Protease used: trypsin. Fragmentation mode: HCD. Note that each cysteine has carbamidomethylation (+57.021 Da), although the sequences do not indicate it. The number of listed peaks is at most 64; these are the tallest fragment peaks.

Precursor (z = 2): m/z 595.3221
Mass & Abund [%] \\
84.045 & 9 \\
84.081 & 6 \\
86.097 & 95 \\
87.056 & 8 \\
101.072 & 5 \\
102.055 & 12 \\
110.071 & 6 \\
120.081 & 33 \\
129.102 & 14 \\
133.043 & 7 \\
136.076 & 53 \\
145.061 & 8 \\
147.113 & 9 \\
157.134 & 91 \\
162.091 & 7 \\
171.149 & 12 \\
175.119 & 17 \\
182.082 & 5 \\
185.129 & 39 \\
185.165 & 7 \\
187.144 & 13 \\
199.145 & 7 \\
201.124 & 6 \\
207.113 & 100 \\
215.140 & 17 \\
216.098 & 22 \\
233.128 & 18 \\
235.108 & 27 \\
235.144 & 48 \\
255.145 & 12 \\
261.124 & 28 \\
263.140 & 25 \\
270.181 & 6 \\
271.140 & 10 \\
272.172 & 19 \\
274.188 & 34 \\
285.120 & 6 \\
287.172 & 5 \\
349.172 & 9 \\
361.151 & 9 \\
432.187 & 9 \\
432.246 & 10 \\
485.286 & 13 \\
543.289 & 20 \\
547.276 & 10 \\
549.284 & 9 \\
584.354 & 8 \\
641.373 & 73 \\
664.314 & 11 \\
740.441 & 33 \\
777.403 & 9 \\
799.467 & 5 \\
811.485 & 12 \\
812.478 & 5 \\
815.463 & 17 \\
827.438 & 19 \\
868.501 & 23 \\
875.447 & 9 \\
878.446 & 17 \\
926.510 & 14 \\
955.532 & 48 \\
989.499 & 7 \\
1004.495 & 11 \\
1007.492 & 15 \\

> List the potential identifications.
- SFSGAVGVNVPR - 99%

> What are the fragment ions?
y1 (175.12); y2 (272.17); y4 (485.29); y5 (584.35); y6 (641.37); y7 (740.44); y8 (811.49); y9 (868.50); y10 (955.53); b2 (235.11); y2-NH3 (255.15); y11-NH3(2+) (543.29); b4-H2O (361.15); b5-H2O (432.19); a2 (207.11); int(SGA) (216.10); int(GVN) (271.14); N immonium (87.06); F immonium (120.08)
Likely interfering peptide: ALETLDSISDK/2 at m/z 596.31, with y1 (147.11); b2 (185.13); y3 (349.17); y6 (664.31); y7 (777.40); y8 (878.45); y9 (1007.49)